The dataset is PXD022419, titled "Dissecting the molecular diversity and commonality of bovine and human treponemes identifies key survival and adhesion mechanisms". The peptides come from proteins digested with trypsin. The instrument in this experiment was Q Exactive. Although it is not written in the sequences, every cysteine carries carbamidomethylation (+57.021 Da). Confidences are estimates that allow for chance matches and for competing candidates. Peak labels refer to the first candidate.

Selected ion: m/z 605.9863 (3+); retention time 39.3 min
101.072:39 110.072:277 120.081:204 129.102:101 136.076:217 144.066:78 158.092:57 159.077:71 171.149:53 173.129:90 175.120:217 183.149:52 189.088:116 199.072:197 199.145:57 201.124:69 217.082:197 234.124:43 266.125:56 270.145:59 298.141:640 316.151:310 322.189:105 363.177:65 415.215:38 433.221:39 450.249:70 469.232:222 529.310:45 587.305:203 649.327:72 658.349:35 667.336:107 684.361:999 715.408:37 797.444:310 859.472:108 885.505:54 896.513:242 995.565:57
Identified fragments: 175.120 (y_1) | 322.189 (y_2) | 649.327 (y_5) | 859.472 (y_7) | 159.077 (b_2) | 158.092 (y_1-NH3) | 433.221 (y_3-H2O) | 110.072 (H immonium) | 120.081 (F immonium) | 136.076 (Y immonium)
Ranking:
1) TGAYKDIAHPITPEFR - fairly high, 90%
Error: +3.0 ppm
Intensity explained: 23%
Backbone bonds with an ion: 5 of 15
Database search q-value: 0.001
Measured neutral mass: 1814.937 Da
Stretches of unproven order: T1-G2, A3-H9, P10-I11, T12-E14
Apparently also in the isolation window: DTVVLPHQFR (2+), giving 217.082 (b_2) | 316.151 (b_3) | 450.249 (y_3) | 587.305 (y_4) | 684.361 (y_5) | 797.444 (y_6) | 896.513 (y_7)